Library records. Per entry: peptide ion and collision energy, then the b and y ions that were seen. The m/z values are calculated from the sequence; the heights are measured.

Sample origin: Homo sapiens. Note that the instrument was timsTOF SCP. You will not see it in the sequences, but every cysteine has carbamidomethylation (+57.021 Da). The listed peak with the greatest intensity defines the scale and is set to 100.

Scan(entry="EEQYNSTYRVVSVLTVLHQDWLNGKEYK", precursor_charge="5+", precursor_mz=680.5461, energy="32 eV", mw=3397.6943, mz_array=np.array([310.1761, 439.2187, 624.3351, 709.3466, 738.3781, 815.4229, 851.4622, 865.9467, 922.4887, 1015.5389]), intensity_array=np.array([44, 34, 48, 100, 26, 22, 46, 64, 65, 50]), annotation=["y2", "y3", "y5", "y11++", "y6", "y13++", "y7", "y14++", "y15++", "y17++"])

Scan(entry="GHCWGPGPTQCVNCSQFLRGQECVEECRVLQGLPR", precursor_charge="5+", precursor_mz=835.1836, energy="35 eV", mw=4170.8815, mz_array=np.array([272.1717, 348.1396, 355.1183, 376.6503, 425.1767, 475.7005, 539.7298, 541.1976, 549.8137, 598.2191, 614.3350, 619.7451, 669.2794, 678.8563, 695.2719, 726.3008, 752.2933, 806.3161, 808.4058, 849.3461, 849.8322, 913.8615, 950.3937, 965.4671, 987.3956, 1078.4523, 1238.4830, 1281.1392]), intensity_array=np.array([11, 21, 23, 31, 68, 20, 46, 46, 35, 75, 15, 63, 100, 25, 34, 25, 43, 17, 35, 8, 11, 22, 17, 20, 27, 21, 23, 8]), annotation=["y2", "b6++", "b3", "b7++", "b8++", "b9++", "b10++", "b4", "y9++", "b5", "y10++", "b11++", "b12++", "y11++", "b6", "b13++", "b7", "b14++", "y13++", "b8", "b15++", "b16++", "b9", "y16++", "b17++", "b10", "b11", "y21++"])

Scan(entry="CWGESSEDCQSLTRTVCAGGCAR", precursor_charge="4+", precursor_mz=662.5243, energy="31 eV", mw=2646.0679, mz_array=np.array([376.1523, 463.2082, 520.2296, 533.1813, 591.2668, 604.7848, 620.2133, 661.3268, 704.8428, 751.2974, 768.8721, 836.2880, 848.8875, 899.3620, 906.4009, 951.3149, 1057.9542, 1122.4756]), intensity_array=np.array([72, 33, 100, 70, 80, 62, 82, 48, 64, 78, 86, 42, 77, 80, 71, 52, 74, 23]), annotation=["y7++", "y4", "y5", "b4", "y6", "y11++", "b5", "y12++", "y13++", "y7", "y14++", "b7", "y15++", "b15++", "y16++", "b8", "y19++", "y20++"])

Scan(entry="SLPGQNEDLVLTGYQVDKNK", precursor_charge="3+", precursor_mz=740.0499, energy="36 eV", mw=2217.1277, mz_array=np.array([389.2507, 447.7376, 526.7722, 583.3142, 603.3461, 731.4046, 811.4252, 868.4467, 894.4680, 951.4894, 960.9867, 1009.5131, 1053.5211, 1165.6212]), intensity_array=np.array([85, 100, 74, 58, 61, 82, 77, 84, 50, 21, 37, 67, 51, 28]), annotation=["y3", "y7++", "y9++", "y10++", "y5", "y6", "y14++", "y15++", "y7", "y8", "y17++", "y18++", "b10", "y10"])

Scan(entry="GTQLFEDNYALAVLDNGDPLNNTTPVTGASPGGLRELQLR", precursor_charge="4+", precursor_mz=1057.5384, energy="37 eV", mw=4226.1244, mz_array=np.array([400.2191, 547.2875, 569.8382, 825.9680]), intensity_array=np.array([85, 68, 72, 100]), annotation=["b4", "b5", "y10++", "y16++"])

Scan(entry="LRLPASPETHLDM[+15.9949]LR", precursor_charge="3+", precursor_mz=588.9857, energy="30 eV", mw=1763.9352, mz_array=np.array([240.6683, 288.2030, 368.2292, 383.2765, 400.7078, 432.7505, 435.2384, 451.2317, 483.2744, 550.2654, 551.3664, 551.8038, 564.2793, 607.7953, 608.3458, 638.3984, 643.3139, 663.3494, 665.8593, 691.8403, 739.3770, 748.3823, 800.4083, 864.4938, 901.4560, 965.5414, 1030.4987]), intensity_array=np.array([41, 10, 25, 14, 68, 26, 28, 100, 22, 64, 26, 63, 24, 16, 58, 83, 28, 72, 27, 26, 13, 43, 7, 29, 19, 23, 14]), annotation=["b4++", "y2", "b7++", "b3", "y6++", "b8++", "y3", "y7++", "b9++", "y4", "b5", "b10++", "y9++", "y10++", "b11++", "b6", "y11++", "y5", "b12++", "y12++", "b13++", "y13++", "y6", "b8", "y7", "b9", "y8"])

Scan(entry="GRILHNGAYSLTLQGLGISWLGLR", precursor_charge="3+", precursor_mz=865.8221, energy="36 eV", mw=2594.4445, mz_array=np.array([345.2245, 422.7556, 440.2980, 451.2664, 458.3085, 535.2805, 577.3569, 591.8226, 600.3484, 642.3464, 644.3879, 656.8904, 691.3998, 698.8884, 707.4142, 731.4199, 762.9177, 791.4285, 819.4584, 844.5040, 847.9705, 876.4812, 901.5254, 933.0233, 982.5217, 1014.6095, 1071.6310, 1126.1210, 1182.6378, 1199.6896, 1283.6855]), intensity_array=np.array([41, 75, 87, 61, 7, 59, 85, 59, 44, 100, 59, 63, 41, 46, 94, 36, 74, 83, 15, 26, 39, 33, 77, 21, 17, 30, 73, 81, 19, 27, 38]), annotation=["y3", "y7++", "b4", "y8++", "y4", "b10++", "b5", "b11++", "y11++", "b12++", "y5", "y12++", "b6", "b13++", "y13++", "y6", "b14++", "b15++", "b8", "y7", "b16++", "b17++", "y8", "b18++", "b9", "y9", "y10", "b21++", "b11", "y11", "b12"])

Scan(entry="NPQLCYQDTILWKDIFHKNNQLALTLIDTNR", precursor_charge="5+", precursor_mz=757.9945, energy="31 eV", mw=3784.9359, mz_array=np.array([340.1616, 390.2096, 473.2718, 505.2365, 618.3206, 731.4046, 832.4523]), intensity_array=np.array([65, 74, 75, 61, 100, 75, 75]), annotation=["b3", "y3", "y8++", "y4", "y5", "y6", "y7"])

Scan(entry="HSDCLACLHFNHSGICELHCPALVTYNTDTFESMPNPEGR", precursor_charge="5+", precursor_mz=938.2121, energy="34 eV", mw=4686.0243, mz_array=np.array([335.1694, 400.6896, 458.2358, 508.7269, 547.7289, 572.2787, 582.2611, 632.7850, 669.3315, 800.3719, 887.4040, 955.3982, 1016.4466]), intensity_array=np.array([65, 63, 31, 52, 67, 30, 53, 37, 100, 48, 77, 41, 33]), annotation=["y6++", "y7++", "y4", "y9++", "b9++", "y5", "y10++", "y11++", "y6", "y7", "y8", "b16++", "y9"])

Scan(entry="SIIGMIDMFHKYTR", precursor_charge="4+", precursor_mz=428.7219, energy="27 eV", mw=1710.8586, mz_array=np.array([314.2074, 352.6956, 439.2299, 549.2635, 567.3250, 605.8055, 699.8365, 704.3839, 851.4523, 1097.5197]), intensity_array=np.array([94, 98, 69, 83, 100, 92, 89, 92, 76, 70]), annotation=["b3", "y5++", "y3", "y8++", "y4", "y9++", "y11++", "y5", "y6", "y8"])

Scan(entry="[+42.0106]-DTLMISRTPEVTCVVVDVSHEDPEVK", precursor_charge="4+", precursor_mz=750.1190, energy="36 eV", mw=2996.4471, mz_array=np.array([375.2238, 430.2207, 472.2766, 503.2170, 520.2563, 643.3265, 716.3461, 726.3724, 806.3878, 823.3998, 856.9116, 940.4371, 960.4819, 1154.5323, 1186.5773]), intensity_array=np.array([52, 89, 47, 63, 83, 62, 51, 58, 66, 54, 100, 24, 23, 75, 33]), annotation=["y3", "b7++", "y4", "b4", "y9++", "b11++", "y6", "y13++", "y14++", "b14++", "y15++", "y8", "b8", "y10", "b10"])